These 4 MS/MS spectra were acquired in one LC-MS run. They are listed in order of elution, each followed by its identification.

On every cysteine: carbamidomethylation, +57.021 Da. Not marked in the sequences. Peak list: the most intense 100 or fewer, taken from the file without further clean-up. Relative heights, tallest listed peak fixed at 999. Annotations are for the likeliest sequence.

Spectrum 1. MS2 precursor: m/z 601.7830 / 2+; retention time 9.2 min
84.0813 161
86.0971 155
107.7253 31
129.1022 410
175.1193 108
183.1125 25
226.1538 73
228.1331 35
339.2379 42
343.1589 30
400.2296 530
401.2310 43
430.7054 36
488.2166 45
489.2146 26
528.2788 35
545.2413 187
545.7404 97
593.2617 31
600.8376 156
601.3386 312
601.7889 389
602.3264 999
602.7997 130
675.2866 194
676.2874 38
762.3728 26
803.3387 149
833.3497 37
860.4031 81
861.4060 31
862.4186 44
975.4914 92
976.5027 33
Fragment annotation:
175.1193 → y1
400.2296 → y4
675.2866 → y6
860.4031 → y8
430.7054 → y8^2
488.2166 → y9^2
545.2413 → y10^2
228.1331 → b2
343.1589 → b3
528.2788 → b5
803.3387 → b7
593.2617 → precursor-17^2
84.0813 → immonium K-17
86.0971 → immonium L/I
401.2310 → y4 isotope
545.7404 → y10^2 isotope
676.2874 → y6 isotope
861.4060 → y8 isotope
Top hit: INDGKCDPAGR
Confidence: 0.99
Lower-ranked matches: n/a

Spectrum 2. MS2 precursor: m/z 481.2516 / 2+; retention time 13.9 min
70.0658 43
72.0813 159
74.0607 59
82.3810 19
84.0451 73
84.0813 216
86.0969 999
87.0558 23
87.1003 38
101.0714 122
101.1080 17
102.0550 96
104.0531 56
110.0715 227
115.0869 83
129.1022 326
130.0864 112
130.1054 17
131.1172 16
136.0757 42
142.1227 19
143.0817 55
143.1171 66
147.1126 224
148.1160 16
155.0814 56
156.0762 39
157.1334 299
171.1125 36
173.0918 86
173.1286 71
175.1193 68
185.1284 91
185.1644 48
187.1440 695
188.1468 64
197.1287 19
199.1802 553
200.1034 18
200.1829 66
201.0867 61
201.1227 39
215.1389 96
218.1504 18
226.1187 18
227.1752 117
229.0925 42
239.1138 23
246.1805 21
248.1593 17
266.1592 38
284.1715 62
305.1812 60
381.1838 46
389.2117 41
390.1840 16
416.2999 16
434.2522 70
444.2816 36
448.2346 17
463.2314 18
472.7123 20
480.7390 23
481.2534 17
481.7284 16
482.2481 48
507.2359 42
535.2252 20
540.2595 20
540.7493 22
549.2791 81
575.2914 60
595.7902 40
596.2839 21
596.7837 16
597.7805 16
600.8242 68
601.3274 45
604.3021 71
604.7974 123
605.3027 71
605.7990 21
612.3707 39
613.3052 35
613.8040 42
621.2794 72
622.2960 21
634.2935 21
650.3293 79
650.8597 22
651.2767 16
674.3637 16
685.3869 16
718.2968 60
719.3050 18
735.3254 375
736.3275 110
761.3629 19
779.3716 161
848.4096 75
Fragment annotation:
147.1126 → y1
218.1504 → y2
305.1812 → y3
507.2359 → y5
621.2794 → y6
735.3254 → y7
848.4096 → y8
227.1752 → b2
129.1022 → y1-18
130.0864 → y1-17
201.1227 → y2-17
718.2968 → y7-17
199.1802 → a2
481.2534 → precursor^2
84.0813 → immonium K-17
86.0969 → immonium L/I
87.0558 → immonium N
101.1080 → immonium K
87.1003 → immonium L/I isotope
130.1054 → y1-18 isotope
148.1160 → y1 isotope
200.1829 → a2 isotope
719.3050 → y7-17 isotope
736.3275 → y7 isotope
Top hit: LLNNSDSAK
Confidence: 0.99
Lower-ranked matches: n/a
Probable second peptide in the scan: AIETDMRK [z=2] - b2 185.1284, y3 434.2522, y4 549.2791, y5 650.3293, y6 779.3716

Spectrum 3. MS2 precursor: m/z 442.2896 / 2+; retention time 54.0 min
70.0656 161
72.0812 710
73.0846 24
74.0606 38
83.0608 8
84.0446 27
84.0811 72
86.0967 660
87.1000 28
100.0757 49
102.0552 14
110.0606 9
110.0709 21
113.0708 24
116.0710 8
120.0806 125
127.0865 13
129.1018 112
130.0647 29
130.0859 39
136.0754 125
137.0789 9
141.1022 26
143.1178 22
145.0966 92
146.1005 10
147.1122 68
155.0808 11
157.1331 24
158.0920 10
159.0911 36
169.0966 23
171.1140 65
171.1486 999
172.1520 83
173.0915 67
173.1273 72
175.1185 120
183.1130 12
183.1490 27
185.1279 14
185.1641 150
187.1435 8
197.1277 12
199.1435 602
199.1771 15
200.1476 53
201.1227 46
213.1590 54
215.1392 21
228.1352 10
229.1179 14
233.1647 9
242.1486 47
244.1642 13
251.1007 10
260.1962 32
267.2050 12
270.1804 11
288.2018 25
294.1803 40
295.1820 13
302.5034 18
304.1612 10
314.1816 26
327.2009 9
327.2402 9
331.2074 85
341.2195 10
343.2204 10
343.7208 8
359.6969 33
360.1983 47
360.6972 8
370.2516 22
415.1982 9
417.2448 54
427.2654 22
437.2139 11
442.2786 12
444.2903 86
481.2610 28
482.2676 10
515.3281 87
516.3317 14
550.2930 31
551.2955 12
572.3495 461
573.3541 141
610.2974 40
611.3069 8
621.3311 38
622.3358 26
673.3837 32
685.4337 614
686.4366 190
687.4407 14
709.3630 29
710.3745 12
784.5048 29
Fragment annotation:
175.1185 → y1
331.2074 → y3
444.2903 → y4
515.3281 → y5
572.3495 → y6
685.4337 → y7
343.2204 → y7^2
784.5048 → y8
199.1435 → b2
158.0920 → y1-17
314.1816 → y3-17
427.2654 → y4-17
171.1486 → a2
143.1178 → LG-28 internal
157.1331 → AL-28 internal
171.1140 → LG internal
185.1279 → AL internal
185.1641 → VL-28 internal
213.1590 → VL internal
242.1486 → LGA internal
270.1804 → VLG internal
341.2195 → VLGA internal
72.0812 → immonium V
86.0967 → immonium L/I
73.0846 → immonium V isotope
87.1000 → immonium L/I isotope
172.1520 → a2 isotope
200.1476 → b2 isotope
343.7208 → y7^2 isotope
516.3317 → y5 isotope
573.3541 → y6 isotope
686.4366 → y7 isotope
687.4407 → y7 2nd isotope
Top hit: VVLGALGVR
Confidence: 0.99
Lower-ranked matches: n/a

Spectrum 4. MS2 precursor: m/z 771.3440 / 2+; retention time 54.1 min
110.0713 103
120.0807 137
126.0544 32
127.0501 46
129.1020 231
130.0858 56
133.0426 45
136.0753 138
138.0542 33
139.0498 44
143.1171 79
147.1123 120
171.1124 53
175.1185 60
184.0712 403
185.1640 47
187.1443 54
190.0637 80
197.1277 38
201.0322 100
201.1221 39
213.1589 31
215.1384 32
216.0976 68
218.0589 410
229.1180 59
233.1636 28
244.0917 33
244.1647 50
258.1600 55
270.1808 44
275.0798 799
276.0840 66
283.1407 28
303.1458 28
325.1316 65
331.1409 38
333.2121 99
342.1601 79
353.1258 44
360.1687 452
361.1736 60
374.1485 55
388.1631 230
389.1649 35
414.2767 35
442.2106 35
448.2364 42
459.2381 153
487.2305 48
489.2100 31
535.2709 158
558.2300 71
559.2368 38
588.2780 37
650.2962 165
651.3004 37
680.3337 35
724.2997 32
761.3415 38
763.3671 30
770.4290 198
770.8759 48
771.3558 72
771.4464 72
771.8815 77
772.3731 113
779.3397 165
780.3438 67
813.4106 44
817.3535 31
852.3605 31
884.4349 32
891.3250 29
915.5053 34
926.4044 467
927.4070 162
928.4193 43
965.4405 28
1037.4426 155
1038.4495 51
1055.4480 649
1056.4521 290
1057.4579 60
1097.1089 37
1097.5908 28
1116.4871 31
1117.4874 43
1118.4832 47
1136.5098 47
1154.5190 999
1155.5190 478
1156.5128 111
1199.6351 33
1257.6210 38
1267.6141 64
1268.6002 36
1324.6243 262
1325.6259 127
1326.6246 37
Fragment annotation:
147.1123 → y1
333.2121 → y3
448.2364 → y4
535.2709 → y5
650.2962 → y6
779.3397 → y7
926.4044 → y8
1055.4480 → y9
1154.5190 → y10
1324.6243 → y12
218.0589 → b2
275.0798 → b3
388.1631 → b4
487.2305 → b5
129.1020 → y1-18
130.0858 → y1-17
1037.4426 → y9-18
1136.5098 → y10-18
190.0637 → a2
360.1687 → a4
459.2381 → a5
143.1171 → GI-28 internal
171.1124 → GI internal
185.1640 → IV-28 internal
201.1221 → VE-28 internal
213.1589 → IV internal
229.1180 → VE internal
270.1808 → GIV internal
331.1409 → CGI internal
389.1649 → SDSV internal
120.0807 → immonium F
133.0426 → immonium C(cam)
276.0840 → b3 isotope
361.1736 → a4 isotope
651.3004 → y6 isotope
780.3438 → y7 isotope
927.4070 → y8 isotope
1038.4495 → y9-18 isotope
1056.4521 → y9 isotope
1057.4579 → y9 2nd isotope
1155.5190 → y10 isotope
1156.5128 → y10 2nd isotope
1325.6259 → y12 isotope
1326.6246 → y12 2nd isotope
Top hit: GCGIVEFEDSDSVK
Confidence: 0.99
Lower-ranked matches: n/a

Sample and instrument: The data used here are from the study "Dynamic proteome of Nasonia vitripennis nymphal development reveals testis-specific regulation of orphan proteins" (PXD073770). Sample from Nasonia vitripennis. Proteolysis was carried out with trypsin. The peptides were measured on Q Exactive HF.